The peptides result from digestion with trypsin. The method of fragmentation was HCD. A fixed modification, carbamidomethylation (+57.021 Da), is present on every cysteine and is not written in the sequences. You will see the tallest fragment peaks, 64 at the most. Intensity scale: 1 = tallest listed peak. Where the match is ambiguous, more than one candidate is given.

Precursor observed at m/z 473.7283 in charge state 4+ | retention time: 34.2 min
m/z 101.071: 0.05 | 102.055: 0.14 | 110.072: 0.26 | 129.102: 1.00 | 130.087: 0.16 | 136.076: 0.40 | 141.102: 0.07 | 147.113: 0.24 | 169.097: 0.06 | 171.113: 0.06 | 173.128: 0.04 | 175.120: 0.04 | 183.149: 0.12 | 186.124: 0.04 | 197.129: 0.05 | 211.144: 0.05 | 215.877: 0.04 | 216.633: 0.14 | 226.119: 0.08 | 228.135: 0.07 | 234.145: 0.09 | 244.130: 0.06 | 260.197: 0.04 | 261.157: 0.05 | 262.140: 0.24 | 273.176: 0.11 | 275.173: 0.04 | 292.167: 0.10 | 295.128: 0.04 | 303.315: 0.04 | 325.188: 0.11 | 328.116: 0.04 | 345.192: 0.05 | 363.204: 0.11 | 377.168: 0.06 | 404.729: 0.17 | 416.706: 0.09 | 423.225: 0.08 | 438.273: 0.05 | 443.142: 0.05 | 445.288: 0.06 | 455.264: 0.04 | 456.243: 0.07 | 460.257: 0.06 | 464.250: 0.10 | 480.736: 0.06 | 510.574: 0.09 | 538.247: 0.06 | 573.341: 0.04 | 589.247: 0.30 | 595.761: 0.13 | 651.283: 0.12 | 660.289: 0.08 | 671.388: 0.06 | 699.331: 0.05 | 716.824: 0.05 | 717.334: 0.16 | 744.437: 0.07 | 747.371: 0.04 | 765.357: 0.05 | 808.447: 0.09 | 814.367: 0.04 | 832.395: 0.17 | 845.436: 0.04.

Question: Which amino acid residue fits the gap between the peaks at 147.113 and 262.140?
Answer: The observed gap, 115.027, agrees with the residue mass of aspartate (D), 115.027.

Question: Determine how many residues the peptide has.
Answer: 16 amino acid residues.

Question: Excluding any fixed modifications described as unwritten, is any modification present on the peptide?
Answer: No, nothing to report.

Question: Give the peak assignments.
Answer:
y1-H2O	129.102
imm Y	136.076
y5	589.247
y2	262.140
y1	147.113
y6	717.334
y1-NH3	130.087
imm E	102.055
y10++	595.761
y11-H2O++	651.283
int(PL-CO)	183.149
b3	363.204
b2	292.167
y13+++	510.574
y11++	660.289
y7++	423.225
int(AP-CO)	141.102
y3	377.168
y2-H2O	244.130
int(AP)	169.097
y8++	480.736
y9++	538.247
b4	460.257
int(PDDD)	443.142
int(PL)	211.144
y6-H2O	699.331
y13++	765.357
y12++	716.824
b3-H2O	345.192
b5	573.341
y7	845.436
y5++	295.128
int(PDD)	328.116

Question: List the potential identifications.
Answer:
1. YKAPLEDDDKKPDDDK (99%)

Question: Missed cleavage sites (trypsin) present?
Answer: Cleavage was missed after K2 and K10, for a total of 2.